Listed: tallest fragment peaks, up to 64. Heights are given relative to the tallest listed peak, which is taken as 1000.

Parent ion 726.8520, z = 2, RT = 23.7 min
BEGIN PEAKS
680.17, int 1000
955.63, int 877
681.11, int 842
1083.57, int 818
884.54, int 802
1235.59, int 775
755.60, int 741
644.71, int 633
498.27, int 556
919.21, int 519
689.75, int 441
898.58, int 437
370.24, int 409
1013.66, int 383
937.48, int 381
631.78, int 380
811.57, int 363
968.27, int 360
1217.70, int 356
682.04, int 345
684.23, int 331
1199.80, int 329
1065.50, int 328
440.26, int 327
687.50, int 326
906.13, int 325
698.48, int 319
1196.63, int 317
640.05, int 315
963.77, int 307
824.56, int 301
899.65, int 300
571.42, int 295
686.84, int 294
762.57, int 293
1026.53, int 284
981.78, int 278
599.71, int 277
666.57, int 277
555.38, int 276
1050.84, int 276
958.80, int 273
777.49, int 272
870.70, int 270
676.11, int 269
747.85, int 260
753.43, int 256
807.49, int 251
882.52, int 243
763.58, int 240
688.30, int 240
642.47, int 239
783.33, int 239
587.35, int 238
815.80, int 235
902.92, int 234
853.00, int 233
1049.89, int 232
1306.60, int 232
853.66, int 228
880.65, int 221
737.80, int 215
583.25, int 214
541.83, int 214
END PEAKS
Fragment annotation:
y4+: 440.26
y6+ +EE: 698.48
y7+ +I: 811.57
y8+ +S: 898.58
y9+ +G: 955.63
y10+ +A: 1026.53
y11+ +G: 1083.57
y12+ +L: 1196.63
b3+ +KQL: 370.24
b5+ +GA: 498.27
b6+ +G: 555.38
b7+ +S: 642.47
b8+ +I: 755.60
b9+ +E: 884.54
b10+ +E: 1013.66
b12+ +C(triox)A: 1235.59
b13+ +A: 1306.60
y8+ isotope: 899.65
Top hit: KQLGAGSIEEC(triox)AAK
Conf.: 90%
Modifications: trioxidation on C11; Chemical formula: C58H101N17O24S; Error: -2.2 ppm; Intensity explained: 36%; Protein match: Plasminogen (PLG, P00747); Precursor neutral mass: 1451.689 Da

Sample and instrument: Origin (species): Homo sapiens. The sample: material: blood plasma, immunodepleted of 14 abundant proteins. Cleaved with trypsin. Recorded with CID fragmentation (instrument: LTQ Orbitrap Elite). Fragment m/z values are accurate only to about 0.5.